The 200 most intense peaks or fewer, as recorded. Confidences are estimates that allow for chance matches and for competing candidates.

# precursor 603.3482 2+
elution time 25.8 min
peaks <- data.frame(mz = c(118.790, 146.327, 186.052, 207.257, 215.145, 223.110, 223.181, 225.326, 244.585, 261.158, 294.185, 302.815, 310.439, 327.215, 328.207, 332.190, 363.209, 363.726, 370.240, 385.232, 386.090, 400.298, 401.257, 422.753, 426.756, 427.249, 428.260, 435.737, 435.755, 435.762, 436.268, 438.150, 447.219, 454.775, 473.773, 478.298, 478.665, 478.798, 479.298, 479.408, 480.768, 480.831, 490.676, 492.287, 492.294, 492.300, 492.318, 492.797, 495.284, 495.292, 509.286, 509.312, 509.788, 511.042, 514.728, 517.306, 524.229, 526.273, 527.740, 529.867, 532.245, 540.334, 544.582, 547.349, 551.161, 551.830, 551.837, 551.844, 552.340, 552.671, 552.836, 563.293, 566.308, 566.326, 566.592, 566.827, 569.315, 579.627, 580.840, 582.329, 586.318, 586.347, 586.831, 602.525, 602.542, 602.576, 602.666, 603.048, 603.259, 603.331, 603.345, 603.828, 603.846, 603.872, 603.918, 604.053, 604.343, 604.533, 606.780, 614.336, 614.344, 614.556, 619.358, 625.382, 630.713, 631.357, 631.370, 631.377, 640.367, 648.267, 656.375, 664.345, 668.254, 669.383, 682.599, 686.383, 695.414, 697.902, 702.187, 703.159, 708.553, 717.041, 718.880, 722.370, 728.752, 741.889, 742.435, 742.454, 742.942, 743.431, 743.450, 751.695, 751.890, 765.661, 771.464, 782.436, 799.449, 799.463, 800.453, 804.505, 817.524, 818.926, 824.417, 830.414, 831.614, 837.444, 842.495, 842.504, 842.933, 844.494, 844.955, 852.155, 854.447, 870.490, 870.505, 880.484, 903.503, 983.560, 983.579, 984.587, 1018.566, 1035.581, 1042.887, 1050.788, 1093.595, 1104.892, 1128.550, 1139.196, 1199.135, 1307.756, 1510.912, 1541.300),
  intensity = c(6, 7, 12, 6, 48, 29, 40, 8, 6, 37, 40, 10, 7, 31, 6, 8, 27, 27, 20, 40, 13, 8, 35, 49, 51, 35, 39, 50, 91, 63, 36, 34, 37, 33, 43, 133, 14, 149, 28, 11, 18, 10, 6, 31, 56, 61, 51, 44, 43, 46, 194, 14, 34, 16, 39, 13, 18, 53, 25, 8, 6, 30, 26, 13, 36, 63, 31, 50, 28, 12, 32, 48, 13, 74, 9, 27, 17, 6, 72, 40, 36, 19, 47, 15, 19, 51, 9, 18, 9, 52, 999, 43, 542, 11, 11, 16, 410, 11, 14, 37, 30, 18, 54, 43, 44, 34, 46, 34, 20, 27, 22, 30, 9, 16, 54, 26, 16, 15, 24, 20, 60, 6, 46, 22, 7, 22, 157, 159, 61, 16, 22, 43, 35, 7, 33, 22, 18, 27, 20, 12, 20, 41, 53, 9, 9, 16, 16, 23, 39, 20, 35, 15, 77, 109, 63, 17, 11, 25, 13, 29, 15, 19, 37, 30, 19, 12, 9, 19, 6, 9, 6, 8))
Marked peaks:
mz,ion
223.11,y2
327.22,b3
363.21,b6-NH3++
426.76,b8-H2O++
428.26,b4
435.76,b8++
492.29,b9++
492.80,b9++ M+1
509.29,y9-H2O++
509.79,y9-H2O++ M+1
586.35,a5
603.35,prec++
603.85,prec++ M+1
614.34,b5
742.44,b6
771.46,a7
782.44,b7-NH3
799.46,b7
842.50,a8
870.49,b8
983.56,b9
1018.57,y9-NH3
1035.58,y9
Leading candidate: LGRTWKGAIFG, probability 0.99
PTMs: none | Molecular formula: C57H88N16O13 | Bonds covered: 8 of 10 | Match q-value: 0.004 | Protein: Alcohol dehydrogenase 1 (Adh1, P00329) | Protein positions: 311-321

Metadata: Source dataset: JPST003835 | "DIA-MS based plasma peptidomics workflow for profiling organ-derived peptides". Species: Mus musculus. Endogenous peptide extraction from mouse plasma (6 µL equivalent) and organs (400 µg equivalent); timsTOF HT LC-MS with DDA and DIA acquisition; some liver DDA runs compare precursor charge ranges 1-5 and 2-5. Conditions of this sample: material: liver; extract: endogenous peptide extract. These peptides were analyzed without prior protease digestion. The mass spectrometer used for acquisition was timsTOF HT.